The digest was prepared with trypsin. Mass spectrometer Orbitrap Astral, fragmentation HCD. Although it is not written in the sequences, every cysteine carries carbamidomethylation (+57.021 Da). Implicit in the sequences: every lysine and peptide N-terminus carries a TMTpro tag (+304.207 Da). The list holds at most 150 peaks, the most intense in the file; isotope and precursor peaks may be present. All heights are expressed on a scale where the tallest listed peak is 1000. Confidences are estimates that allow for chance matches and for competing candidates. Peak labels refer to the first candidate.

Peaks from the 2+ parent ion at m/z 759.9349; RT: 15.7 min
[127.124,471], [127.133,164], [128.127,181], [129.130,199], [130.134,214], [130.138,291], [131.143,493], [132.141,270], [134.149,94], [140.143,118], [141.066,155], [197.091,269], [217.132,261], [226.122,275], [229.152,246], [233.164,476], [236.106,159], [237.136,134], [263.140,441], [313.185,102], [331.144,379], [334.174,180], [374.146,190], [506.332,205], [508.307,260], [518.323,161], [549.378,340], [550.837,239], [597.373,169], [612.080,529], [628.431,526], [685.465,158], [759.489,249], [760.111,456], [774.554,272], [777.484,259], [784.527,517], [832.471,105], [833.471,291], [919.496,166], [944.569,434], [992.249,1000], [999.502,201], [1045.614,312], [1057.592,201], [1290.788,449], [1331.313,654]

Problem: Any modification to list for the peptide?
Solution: No modification to report.

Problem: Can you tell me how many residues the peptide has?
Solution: It has 12 residues.

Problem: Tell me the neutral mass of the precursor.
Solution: The m/z less the proton mass (1.00728), all multiplied by 2, is 1517.855 Da.

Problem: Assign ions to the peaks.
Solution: 127.124 reporter, 127.133 reporter, 128.127 reporter, 129.130 reporter, 130.134 reporter, 130.138 reporter, 131.143 reporter, 132.141 reporter, 134.149 reporter, 263.140 y2, 331.144 internal-VCA, 334.174 y3, 628.431 b3, 685.465 b4, 784.527 b5, 944.569 b6

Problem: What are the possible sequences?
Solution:
* LPLGVCAGIAPF: 0.99

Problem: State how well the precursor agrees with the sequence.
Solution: The calculated value is m/z 759.9373, and the resulting error is -3.2 ppm.

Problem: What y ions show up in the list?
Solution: y2 and y3.